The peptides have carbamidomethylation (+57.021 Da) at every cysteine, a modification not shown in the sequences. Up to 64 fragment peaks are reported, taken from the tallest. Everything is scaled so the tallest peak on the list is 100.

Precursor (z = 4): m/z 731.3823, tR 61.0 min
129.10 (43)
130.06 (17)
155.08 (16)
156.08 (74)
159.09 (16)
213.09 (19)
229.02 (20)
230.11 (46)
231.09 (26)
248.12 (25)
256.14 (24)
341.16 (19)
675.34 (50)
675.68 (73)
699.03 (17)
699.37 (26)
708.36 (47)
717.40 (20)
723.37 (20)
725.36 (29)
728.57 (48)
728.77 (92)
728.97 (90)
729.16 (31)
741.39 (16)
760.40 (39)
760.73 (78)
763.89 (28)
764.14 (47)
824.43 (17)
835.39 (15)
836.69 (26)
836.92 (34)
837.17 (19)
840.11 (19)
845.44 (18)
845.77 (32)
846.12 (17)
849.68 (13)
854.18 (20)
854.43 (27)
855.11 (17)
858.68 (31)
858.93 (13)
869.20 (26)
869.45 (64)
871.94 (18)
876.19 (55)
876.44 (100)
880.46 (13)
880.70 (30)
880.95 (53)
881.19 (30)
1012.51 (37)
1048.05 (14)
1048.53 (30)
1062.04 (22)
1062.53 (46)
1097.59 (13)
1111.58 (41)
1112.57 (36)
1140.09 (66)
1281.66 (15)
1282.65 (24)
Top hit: KQQSNEHLRRQFASQANVVGPWIQT (prob. 0.90)
Modifications: none | Molecular formula: C127H200N42O38 | Monoisotopic mass: 2921.5009 Da | Intensity explained: 32% | Bonds covered: 6 of 24 | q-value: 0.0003 | Protein: Alpha-actinin-4 (ACTN4, O43707) | Position in protein: 643-667
Annotated peaks:
m/z 760.73: b20³⁺ 13C
m/z 675.68: b17³⁺ 13C
m/z 1140.09: b20²⁺
m/z 675.34: b17³⁺
m/z 708.36: b18³⁺
m/z 230.11: y2-H2O
m/z 1062.53: b18²⁺ 13C
m/z 1111.58: b19²⁺
m/z 760.40: b20³⁺
m/z 1012.51: b17²⁺
m/z 231.09: y2-NH3
m/z 248.12: y2
m/z 1282.65: y12-NH3
m/z 1062.04: b18²⁺
m/z 341.16: GPW internal
m/z 741.39: b19³⁺
m/z 159.09: imm. W
m/z 1281.66: b22²⁺

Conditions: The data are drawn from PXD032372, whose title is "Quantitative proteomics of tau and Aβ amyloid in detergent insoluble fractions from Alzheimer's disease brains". The biological source of the sample is Homo sapiens. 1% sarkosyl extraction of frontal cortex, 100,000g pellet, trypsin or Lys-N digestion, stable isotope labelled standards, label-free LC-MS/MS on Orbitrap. For digestion, Lys-N was used. The peptide ions were fragmented by HCD; the mass spectrometer was Orbitrap Eclipse.